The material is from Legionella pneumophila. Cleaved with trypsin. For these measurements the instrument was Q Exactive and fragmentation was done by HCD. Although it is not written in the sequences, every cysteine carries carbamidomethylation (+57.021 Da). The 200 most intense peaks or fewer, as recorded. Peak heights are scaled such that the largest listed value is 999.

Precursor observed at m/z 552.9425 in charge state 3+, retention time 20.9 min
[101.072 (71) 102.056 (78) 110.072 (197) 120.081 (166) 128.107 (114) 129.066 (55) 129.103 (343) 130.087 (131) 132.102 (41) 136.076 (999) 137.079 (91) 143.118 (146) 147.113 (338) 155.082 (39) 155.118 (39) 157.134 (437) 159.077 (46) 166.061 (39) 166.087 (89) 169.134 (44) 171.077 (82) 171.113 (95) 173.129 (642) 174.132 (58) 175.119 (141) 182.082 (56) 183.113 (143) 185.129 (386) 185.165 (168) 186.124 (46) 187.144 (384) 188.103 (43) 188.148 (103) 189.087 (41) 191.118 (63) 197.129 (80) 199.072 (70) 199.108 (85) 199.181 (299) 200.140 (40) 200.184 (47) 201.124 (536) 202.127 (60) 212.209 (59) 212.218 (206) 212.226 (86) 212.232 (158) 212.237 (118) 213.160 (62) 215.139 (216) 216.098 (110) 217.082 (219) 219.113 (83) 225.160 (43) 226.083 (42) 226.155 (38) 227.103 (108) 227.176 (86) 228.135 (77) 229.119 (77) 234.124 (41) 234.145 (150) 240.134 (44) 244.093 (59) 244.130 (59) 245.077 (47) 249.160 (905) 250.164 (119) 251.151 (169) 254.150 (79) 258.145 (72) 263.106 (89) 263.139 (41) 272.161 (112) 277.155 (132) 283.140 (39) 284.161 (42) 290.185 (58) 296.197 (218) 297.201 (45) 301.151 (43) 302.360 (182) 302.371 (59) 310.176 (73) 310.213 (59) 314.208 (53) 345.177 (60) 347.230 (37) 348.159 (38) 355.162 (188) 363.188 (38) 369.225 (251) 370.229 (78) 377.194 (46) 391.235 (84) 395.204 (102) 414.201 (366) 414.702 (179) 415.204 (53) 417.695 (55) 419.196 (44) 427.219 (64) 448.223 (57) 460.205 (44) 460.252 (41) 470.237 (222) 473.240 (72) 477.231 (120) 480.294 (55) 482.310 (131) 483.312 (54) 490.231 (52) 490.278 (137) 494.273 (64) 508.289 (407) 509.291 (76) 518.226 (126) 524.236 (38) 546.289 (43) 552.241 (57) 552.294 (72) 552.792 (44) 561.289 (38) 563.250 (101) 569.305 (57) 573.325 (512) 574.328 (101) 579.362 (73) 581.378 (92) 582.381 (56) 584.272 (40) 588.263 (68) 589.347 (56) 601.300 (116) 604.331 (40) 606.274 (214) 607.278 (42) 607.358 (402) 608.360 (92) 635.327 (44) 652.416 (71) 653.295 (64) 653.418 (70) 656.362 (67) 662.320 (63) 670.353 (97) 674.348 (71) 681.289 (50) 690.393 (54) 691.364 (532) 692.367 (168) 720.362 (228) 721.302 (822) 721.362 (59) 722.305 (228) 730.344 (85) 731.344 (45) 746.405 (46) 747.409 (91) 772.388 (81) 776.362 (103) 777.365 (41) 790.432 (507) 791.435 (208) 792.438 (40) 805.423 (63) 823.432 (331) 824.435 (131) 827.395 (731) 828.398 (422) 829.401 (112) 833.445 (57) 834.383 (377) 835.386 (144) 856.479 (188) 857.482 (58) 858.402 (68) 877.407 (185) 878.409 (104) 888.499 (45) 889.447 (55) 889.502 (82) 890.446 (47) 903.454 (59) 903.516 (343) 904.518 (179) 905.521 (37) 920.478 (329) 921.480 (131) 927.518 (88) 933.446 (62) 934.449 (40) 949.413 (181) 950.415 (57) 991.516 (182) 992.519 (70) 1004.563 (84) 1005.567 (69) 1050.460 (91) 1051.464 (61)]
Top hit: LHGSLVTDIDENESK
Assignment confidence: near certain, 99%
Monoisotopic mass: 1655.8002 Da
Precursor mass error: +3.3 ppm
Intensity explained: 24%
Cleavages seen: 12 of 14
Neutral mass: 1655.806 Da
Order not fixed by the main ion series: L1-H2, G3-S4
Peaks accounted for:
- y(1), 147.113
- y(2), 234.145
- y(3), 363.188
- y(4), 477.231
- y(5), 606.274
- y(6), 721.302
- y(7), 834.383
- y(7)²⁺, 417.695
- y(8), 949.413
- y(9), 1050.460
- b(2), 251.151
- b(4), 395.204
- b(5), 508.289
- b(6), 607.358
- b(8), 823.432
- y(1)-H2O, 129.103
- y(1)-NH3, 130.087
- y(3)-H2O, 345.177
- y(4)-NH3, 460.205
- y(5)-H2O, 588.263
- b(4)-H2O, 377.194
- b(5)-H2O, 490.278
- b(6)-H2O, 589.347
- b(7)-H2O, 690.393
- b(8)-H2O, 805.423
- a(5), 480.294
- a(6), 579.362
- int(GSL-H2O), 240.134
- int(GSL), 258.145
- int(LVT-H2O), 296.197
- int(LVT), 314.208
- Imm-E, 102.056
- Imm-H, 110.072
- int(LVT-H2O)+i, 297.201
- b(5)+i, 509.291
- y(5)+i, 607.278
- b(6)+i, 608.360
- y(6)+i, 722.305
- b(8)+i, 824.435
- y(7)+i, 835.386
- y(8)+i, 950.415
- y(9)+i, 1051.464